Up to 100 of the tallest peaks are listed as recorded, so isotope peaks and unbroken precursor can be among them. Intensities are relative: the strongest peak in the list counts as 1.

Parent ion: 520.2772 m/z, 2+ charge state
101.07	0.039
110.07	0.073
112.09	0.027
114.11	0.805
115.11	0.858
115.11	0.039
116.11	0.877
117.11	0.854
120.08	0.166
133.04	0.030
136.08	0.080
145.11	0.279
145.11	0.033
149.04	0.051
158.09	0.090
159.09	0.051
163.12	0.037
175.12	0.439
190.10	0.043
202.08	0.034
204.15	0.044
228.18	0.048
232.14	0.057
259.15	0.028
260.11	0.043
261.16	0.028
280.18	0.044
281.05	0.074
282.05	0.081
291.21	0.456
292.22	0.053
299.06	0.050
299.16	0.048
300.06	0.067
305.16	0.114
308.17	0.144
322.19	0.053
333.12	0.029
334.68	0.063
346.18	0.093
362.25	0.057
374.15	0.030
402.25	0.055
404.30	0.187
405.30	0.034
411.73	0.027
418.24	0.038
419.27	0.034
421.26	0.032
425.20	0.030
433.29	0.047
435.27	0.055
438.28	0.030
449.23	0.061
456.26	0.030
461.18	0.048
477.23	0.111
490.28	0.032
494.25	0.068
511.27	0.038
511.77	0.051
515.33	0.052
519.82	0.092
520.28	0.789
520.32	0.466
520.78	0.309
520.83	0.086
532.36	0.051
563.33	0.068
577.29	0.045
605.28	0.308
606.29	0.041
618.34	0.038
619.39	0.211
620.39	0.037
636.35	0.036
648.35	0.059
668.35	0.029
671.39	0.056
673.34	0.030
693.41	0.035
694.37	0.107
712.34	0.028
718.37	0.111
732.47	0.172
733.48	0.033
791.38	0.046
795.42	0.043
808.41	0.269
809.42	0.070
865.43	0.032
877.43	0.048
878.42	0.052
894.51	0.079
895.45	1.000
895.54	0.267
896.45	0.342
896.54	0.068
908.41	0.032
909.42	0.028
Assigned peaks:
175.12 → y1 +R
322.19 → y2 +F
435.27 → y3 +L
563.33 → y4 +Q
694.37 → y5 +M
808.41 → y6 +N
232.14 → b1 +(itraq4)-S
346.18 → b2 +N
477.23 → b3 +M
605.28 → b4 +Q
718.37 → b5 +L
865.43 → b6 +F
158.09 → y1-NH3
305.16 → y2-NH3
418.24 → y3-NH3
791.38 → y6-NH3
204.15 → a1
449.23 → a3
577.29 → a4
511.27 → precursor-H2O²⁺
511.77 → precursor-NH3²⁺
520.28 → precursor²⁺
374.15 → internal-NMQ
101.07 → imm Q
112.09 → imm R-NH3
120.08 → imm F
145.11 → cleaved tag
114.11 → reporter
115.11 → reporter
115.11 → reporter
116.11 → reporter
117.11 → reporter
520.78 → precursor²⁺ isotope
606.29 → b4 isotope
809.42 → y6 isotope
Candidate sequences:
* (itraq4)-SNMQLFR (0.99)
Mods: an iTRAQ 4-plex tag on the N-terminus
Chemical formula: C42[13C]3H74N13[15N]O12S
Theoretical neutral mass: 1038.5402 Da
Precursor error: -0.4 ppm
Matched intensity: 56%
Backbone bonds with an ion: 6 of 6
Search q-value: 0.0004
From protein: NADH dehydrogenase [ubiquinone] 1 alpha subcomplex subunit 8 (Ndufa8, Q9DCJ5)
Residues: 92-98
Species: Mus musculus
Peptide ends: one end was not made by the enzyme
Order not shown by the fragments: none

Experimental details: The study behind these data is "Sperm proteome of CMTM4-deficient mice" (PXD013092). Origin (species): Mus musculus. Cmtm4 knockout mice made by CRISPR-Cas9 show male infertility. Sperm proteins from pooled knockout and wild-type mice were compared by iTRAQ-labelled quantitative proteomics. Recorded for this sample: material: sperm; itraq mix: Cmtm4 knockout and wild type. Peptides were generated by digestion with trypsin. MS/MS acquired on Q Exactive.